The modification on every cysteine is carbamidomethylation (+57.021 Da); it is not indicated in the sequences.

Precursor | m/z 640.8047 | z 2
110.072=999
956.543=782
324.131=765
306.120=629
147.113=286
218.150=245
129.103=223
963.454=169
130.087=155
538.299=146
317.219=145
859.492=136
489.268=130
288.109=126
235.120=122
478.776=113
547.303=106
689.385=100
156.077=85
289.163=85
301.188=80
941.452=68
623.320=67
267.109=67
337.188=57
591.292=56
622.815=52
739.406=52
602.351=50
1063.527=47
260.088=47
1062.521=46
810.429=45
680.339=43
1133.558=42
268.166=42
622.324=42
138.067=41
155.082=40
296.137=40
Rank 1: NPQNFYLDNR
Match confidence: likely
Other contenders: M(+15.99)AVEPSSSESIK, long shot
The fragments do not clearly separate these candidates.
Observed mass: 1279.595 Da
Ion assignments (best match): 289.163 y2; 680.339 y5; 941.452 y7
Probable second peptide in the scan: GEHPGLSIGDVAK (2+), giving 147.113 y1; 218.150 y2; 317.219 y3; 324.131 b3; 489.268 y5; 591.292 b6; 602.351 y6; 689.385 y7; 859.492 y9; 956.543 y10; 963.454 b10; 1062.521 b11; 1133.558 b12

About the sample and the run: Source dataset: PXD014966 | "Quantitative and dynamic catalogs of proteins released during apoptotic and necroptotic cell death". Sample from Homo sapiens. The study maps proteins released by human myeloid cells undergoing TNF-induced apoptosis or necroptosis using label-free proteomics in time-course experiments. These runs are total proteomes of cells treated with vehicle, a caspase inhibitor, or TNF plus a SMAC mimetic for 1 to 7 hours. Sample details: time: 7 h; method: label-free. The protease here was trypsin. Note that fragmentation was by HCD.